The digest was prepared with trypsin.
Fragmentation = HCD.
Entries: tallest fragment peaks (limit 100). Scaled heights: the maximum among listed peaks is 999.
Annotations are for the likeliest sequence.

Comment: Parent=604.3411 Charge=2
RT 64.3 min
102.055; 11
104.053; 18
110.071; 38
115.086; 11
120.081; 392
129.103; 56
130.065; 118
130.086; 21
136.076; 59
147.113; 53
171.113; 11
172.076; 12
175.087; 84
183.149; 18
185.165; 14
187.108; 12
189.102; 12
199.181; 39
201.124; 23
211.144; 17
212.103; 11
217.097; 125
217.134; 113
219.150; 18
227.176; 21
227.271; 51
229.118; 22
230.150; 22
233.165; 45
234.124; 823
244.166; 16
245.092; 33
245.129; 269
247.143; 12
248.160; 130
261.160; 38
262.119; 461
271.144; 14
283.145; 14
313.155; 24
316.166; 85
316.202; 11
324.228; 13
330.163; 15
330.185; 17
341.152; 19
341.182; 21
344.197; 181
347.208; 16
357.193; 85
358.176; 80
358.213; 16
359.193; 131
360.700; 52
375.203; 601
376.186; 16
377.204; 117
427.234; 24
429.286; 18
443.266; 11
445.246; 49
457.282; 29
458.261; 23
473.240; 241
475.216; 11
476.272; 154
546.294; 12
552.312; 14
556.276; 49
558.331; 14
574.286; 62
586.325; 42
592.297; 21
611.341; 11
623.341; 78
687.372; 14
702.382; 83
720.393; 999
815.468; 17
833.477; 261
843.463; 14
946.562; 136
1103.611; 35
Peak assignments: 102.055 E immonium | 120.081 F immonium | 129.103 y1-H2O | 130.086 y1-NH3 | 147.113 y1 | 183.149 int(IP-CO) | 199.181 int(LI-CO) | 201.124 int(VE-CO) | 211.144 int(IP) | 217.134 int(PF-CO) | 219.150 int(FV-CO) | 227.176 int(LI) | 229.118 int(VE) | 230.150 y2-H2O | 233.165 int(FL-CO) | 234.124 a2 | 245.092 b2-NH3 | 245.129 int(PF) | 247.143 int(FV) | 248.160 y2 | 261.160 int(FL) | 262.119 b2 | 324.228 int(LIP) | 330.163 int(VET) | 344.197 int(PFV) | 347.208 a3 | 357.193 b3-H2O | 358.176 b3-NH3 | 358.213 int(IPF) | 359.193 y3-H2O | 360.700 y6++ | 375.203 b3 | 376.186 int(FVE) | 377.204 y3 | 457.282 int(IPFV) | 458.261 y4-H2O | 473.240 int(PFVE) | 476.272 y4 | 574.286 int(PFVET) | 623.341 y5 | 702.382 y6-H2O | 720.393 y6 | 815.468 y7-H2O | 833.477 y7 | 946.562 y8
Putative IDs: {"NFLIPFVETK": "very strong"}
Mods: none
Theoretical neutral mass: 1206.6649 Da
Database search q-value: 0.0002
Precursor neutral mass: 1206.668 Da